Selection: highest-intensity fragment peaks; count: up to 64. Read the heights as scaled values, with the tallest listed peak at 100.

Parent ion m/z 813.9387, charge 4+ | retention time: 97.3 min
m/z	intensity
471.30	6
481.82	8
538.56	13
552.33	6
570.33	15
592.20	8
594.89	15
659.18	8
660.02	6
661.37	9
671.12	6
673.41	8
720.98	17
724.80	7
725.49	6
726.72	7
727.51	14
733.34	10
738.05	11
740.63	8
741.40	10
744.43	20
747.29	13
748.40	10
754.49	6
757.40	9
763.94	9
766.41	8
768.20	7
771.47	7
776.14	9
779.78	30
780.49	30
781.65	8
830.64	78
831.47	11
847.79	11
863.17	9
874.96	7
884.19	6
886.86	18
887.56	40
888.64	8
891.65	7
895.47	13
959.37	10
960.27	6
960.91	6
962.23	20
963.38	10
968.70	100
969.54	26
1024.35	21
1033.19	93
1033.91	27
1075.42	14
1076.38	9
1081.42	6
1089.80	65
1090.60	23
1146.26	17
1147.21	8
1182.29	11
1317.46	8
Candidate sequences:
- VGATAAVYSAAILEYLTAEVLELAGN(+0.98)ASKDLK 75%
Fragment annotation: 570.33: b7, 661.37: y6, 726.72: y20+++, 733.34: b8, 744.43: y14++, 776.14: y7, 779.78: y15++, 830.64: y16++, 847.79: b17++, 886.86: y17++, 962.23: b11, 963.38: b11 iso1, 968.70: y18++, 1033.19: y19++, 1075.42: b12, 1076.38: b12 iso1, 1089.80: y20++, 1146.26: y21++ or y11, 1317.46: b14

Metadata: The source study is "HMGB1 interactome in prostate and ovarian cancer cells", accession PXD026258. The sample analysed here came from Homo sapiens. Sample conditions: material: cancer cells. The proteins had been digested by trypsin. Recorded with CID fragmentation (instrument: LTQ Orbitrap Velos). Fragments were measured at unit resolution, so match them within 0.5 m/z.